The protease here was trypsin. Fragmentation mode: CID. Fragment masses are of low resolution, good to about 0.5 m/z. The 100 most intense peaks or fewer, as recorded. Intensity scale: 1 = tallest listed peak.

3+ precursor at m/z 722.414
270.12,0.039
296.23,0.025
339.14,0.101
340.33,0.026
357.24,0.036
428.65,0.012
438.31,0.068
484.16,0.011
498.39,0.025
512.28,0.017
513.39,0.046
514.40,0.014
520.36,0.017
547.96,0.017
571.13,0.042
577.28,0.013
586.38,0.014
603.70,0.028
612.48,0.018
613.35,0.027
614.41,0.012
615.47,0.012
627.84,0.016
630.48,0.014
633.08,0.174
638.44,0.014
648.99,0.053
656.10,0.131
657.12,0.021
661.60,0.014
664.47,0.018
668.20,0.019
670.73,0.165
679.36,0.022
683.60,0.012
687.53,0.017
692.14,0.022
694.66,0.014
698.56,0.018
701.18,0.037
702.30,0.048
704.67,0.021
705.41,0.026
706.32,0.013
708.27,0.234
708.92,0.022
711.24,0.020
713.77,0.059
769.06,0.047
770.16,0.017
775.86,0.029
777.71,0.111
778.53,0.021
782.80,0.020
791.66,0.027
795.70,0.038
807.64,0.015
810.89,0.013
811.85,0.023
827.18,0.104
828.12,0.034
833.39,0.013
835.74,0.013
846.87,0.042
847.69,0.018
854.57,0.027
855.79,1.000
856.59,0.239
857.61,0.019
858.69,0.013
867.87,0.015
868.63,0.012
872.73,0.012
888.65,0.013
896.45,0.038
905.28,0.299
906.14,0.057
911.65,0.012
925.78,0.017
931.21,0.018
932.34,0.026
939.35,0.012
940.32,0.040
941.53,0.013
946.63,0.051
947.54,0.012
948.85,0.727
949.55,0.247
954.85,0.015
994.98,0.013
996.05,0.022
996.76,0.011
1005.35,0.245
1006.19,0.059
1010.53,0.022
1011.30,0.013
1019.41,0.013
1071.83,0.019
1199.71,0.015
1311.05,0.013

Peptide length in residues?
Residue count: 19.

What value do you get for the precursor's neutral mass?
Neutral mass: 2164.220 Da; formula: (m/z − 1.00728) × 3.

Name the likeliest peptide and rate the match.
#1 (carb)-LLSVGVQDGIRKPEELIQK (prob. 0.90)

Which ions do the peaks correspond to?
b2 = 270.12; b3-H2O = 339.14; b3 = 357.24; b4-H2O = 438.31; y17 3+ = 633.08; y11 2+ = 656.10; y18 3+ = 670.73; y12 2+ = 713.77; y13 2+ = 777.71; y14 2+ = 827.18; y15 2+ = 855.79; y16 2+ = 905.28; y17 2+ = 948.85; y18 2+ = 1005.35

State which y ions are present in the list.
y11, y12, y13, y14, y15, y16, y17 and y18.

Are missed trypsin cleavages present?
Yes, 1; the enzyme did not cut after R11.

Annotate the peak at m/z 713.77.
The ion observed at m/z 713.77 is y12 2+. It represents the last 12 residues (DGIRKPEELIQK), charge 2+.